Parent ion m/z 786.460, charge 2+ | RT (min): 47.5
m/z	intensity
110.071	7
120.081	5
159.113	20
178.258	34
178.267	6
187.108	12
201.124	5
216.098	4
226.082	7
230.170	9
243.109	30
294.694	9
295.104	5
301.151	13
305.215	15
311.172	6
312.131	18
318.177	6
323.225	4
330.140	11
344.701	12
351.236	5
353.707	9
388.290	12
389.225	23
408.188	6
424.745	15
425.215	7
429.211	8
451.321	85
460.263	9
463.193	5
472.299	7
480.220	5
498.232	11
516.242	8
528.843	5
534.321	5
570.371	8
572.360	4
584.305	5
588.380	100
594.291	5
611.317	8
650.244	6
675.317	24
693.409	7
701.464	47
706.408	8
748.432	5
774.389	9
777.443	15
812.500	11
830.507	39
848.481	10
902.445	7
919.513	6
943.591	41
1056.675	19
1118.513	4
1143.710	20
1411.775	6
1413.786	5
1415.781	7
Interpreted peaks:
imm(H) 110.07
a2 159.11
b2 187.11
internal SL 201.12
internal QS 216.10
internal NQ 243.11
b3 301.15
intact tag 305.22
internal NQS-H2O 312.13
internal NQS 330.14
b4 429.21
y1 451.32
y5++ 472.30
b5-H2O 498.23
b5 516.24
y6++ 528.84
y2-H2O 570.37
y7++ 572.36
y2 588.38
b6-H2O 611.32
y9++ 693.41
y3 701.46
y4-H2O 812.50
y4 830.51
y5 943.59
y6 1056.68
y7 1143.71
Candidate: SVNQSLLELHK[TMTpro] (secure)
Matched intensity: 63%
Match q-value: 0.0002
Protein match: Ferritin heavy chain (Fth1, P09528)
Location: 110-120
Protein's organism: Mus musculus
Measured neutral mass: 1570.905 Da
Order taken from the database: S1-V2

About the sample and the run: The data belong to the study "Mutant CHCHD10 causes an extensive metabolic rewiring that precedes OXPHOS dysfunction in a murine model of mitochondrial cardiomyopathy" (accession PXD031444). The sample was sourced from Mus musculus. Conditions of this sample: material: heart. Digestion enzyme: trypsin. The peptide ions were fragmented by HCD; the mass spectrometer was Orbitrap Fusion Lumos.